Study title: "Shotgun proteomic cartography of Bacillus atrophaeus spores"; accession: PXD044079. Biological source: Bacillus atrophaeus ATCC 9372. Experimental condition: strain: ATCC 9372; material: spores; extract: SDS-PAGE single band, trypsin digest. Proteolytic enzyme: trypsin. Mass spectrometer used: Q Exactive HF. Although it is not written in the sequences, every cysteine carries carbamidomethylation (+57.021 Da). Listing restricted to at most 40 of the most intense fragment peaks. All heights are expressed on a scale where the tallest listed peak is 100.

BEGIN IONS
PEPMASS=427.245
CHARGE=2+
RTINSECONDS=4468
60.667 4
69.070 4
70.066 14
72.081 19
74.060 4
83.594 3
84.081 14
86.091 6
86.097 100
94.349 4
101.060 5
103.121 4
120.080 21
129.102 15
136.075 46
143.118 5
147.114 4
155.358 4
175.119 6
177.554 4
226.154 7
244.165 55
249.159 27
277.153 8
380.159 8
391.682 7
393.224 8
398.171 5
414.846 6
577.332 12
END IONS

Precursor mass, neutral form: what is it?
Neutral mass: 852.475 Da; formula: (m/z − 1.00728) × 2.

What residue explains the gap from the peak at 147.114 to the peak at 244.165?
The spacing comes out at 97.051. That corresponds to proline (P), residue mass 97.053.

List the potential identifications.
- IYFSVPK [0.85]

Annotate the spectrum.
[(86.097, "imm. L/I"), (244.165, "y2"), (136.075, "imm. Y"), (249.159, "a2"), (120.080, "imm. F"), (72.081, "imm. V"), (129.102, "y1-H2O"), (70.066, "imm. P"), (84.081, "imm. K-NH3"), (577.332, "y5"), (380.159, "int(YFS-H2O)"), (277.153, "b2"), (226.154, "y2-H2O"), (398.171, "int(YFS)"), (147.114, "y1")]

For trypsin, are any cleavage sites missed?
Zero missed sites.